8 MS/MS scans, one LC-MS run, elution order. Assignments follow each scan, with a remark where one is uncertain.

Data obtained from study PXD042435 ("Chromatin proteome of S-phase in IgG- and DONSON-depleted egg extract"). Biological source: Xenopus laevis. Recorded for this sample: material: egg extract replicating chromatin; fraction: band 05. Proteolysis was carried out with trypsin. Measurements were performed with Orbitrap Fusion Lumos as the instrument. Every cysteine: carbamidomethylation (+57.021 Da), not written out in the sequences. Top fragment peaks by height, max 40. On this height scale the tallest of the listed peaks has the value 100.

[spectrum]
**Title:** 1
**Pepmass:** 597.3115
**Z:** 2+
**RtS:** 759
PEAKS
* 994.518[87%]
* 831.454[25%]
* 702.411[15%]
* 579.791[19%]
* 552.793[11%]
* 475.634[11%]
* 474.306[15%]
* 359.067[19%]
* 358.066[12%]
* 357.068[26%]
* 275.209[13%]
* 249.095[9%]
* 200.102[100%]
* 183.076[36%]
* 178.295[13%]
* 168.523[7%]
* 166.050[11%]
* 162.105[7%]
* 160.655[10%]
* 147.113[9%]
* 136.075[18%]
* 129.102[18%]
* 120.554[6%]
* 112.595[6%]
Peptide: unknown

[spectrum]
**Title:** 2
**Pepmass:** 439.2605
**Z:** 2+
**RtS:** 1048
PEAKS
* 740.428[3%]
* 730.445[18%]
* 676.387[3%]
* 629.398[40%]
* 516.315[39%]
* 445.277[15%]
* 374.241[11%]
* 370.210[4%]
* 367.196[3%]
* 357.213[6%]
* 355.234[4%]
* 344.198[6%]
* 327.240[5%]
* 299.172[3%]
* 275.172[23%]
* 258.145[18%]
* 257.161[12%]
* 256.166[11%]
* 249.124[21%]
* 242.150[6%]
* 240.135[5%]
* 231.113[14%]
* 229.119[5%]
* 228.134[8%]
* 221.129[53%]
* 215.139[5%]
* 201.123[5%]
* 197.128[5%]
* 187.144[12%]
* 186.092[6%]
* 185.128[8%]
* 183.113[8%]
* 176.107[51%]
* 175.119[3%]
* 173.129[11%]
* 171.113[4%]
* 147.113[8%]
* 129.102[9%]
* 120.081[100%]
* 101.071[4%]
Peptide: FTIAAVQK (99%)
Mods: none | Cleavages seen: 7 of 7
Ion assignments: imm(Q) = 101.07; imm(F) = 120.08; y1-H2O+ = 129.10; y1+ = 147.11; internal-AV = 171.11; internal-IA = 185.13; internal-TI-CO = 187.14; internal-TI-H2O = 197.13; internal-TI = 215.14; a2+ = 221.13; internal-VQ = 228.13; b2-H2O+ = 231.11; internal-AAV = 242.15; b2+ = 249.12; internal-IAA = 256.17; y2-H2O+ = 257.16; y2-NH3+ = 258.15; y2+ = 275.17; internal-AVQ = 299.17; b3-H2O+ = 344.20; internal-IAAV = 355.23; y3-NH3+ = 357.21; internal-AAVQ = 370.21; y3+ = 374.24; y4+ = 445.28; y5+ = 516.32; y6+ = 629.40; y7+ = 730.45

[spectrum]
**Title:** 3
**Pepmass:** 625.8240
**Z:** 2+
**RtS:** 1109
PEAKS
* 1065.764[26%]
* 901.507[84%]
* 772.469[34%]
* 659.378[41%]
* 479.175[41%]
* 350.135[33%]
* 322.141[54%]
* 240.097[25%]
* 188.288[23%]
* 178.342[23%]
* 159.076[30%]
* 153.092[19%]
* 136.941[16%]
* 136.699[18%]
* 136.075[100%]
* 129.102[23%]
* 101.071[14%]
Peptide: DSFEEVQRLK (40%)
Ion assignments: imm(Q) = 101.07; y1-H2O+ = 129.10; a3+ = 322.14; b3+ = 350.14; b4+ = 479.18; y6+ = 772.47; y7+ = 901.51

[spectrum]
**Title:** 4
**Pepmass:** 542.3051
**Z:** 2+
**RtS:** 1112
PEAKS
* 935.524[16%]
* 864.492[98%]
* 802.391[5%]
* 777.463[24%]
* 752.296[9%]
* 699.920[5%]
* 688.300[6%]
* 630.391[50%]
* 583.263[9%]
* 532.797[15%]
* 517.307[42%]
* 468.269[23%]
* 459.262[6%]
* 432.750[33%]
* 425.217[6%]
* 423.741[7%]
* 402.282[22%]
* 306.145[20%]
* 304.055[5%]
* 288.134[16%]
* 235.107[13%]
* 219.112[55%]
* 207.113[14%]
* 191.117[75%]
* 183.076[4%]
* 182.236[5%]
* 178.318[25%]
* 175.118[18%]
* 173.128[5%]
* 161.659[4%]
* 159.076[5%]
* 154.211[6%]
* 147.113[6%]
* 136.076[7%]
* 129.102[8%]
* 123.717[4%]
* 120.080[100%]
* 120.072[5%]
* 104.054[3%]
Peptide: none found

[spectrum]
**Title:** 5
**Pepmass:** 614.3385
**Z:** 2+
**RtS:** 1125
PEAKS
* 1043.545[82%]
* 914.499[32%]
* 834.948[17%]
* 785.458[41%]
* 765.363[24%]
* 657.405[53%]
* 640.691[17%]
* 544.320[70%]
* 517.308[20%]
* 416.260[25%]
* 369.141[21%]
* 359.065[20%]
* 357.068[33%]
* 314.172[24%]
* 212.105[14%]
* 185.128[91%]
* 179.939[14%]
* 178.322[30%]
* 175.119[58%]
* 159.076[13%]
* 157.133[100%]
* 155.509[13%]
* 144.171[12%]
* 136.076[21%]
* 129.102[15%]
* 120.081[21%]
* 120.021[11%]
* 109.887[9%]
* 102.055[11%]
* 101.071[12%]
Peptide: unassigned

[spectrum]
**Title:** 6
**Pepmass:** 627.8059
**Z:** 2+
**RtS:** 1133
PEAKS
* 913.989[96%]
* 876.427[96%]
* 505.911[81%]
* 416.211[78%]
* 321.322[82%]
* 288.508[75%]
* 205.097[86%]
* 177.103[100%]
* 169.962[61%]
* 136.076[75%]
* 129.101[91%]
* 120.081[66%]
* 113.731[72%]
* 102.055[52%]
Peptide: KYSTSSQYYK (50%)
Ion assignments: y1-H2O+ = 129.10; imm(Y) = 136.08; y7+ = 876.43

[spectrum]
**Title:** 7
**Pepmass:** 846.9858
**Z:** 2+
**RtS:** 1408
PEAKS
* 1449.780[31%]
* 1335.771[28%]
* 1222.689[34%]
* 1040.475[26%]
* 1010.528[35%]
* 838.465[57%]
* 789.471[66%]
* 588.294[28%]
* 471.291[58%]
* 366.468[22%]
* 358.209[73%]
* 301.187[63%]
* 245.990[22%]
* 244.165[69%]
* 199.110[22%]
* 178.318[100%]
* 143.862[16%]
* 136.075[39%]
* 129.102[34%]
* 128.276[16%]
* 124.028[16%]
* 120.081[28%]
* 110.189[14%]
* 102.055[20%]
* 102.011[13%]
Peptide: DLSLRPDVNLVIGGPK (90%)
Mods: none | Cleavages seen: 6 of 15
Ion assignments: y1-H2O+ = 129.10; y2+ = 244.17; y3+ = 301.19; y4+ = 358.21; y5+ = 471.29; y15++ = 789.47; prec-NH3++ = 838.47; b9+ = 1010.53; b11+ = 1222.69; b12+ = 1335.77

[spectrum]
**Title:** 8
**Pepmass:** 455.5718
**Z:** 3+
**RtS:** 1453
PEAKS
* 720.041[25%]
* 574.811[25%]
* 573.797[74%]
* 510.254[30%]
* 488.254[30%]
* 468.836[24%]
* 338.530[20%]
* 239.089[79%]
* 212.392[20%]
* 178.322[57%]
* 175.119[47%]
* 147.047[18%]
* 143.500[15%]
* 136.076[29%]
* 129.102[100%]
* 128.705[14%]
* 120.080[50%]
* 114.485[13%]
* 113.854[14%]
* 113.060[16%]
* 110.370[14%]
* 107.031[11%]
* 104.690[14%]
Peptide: not identified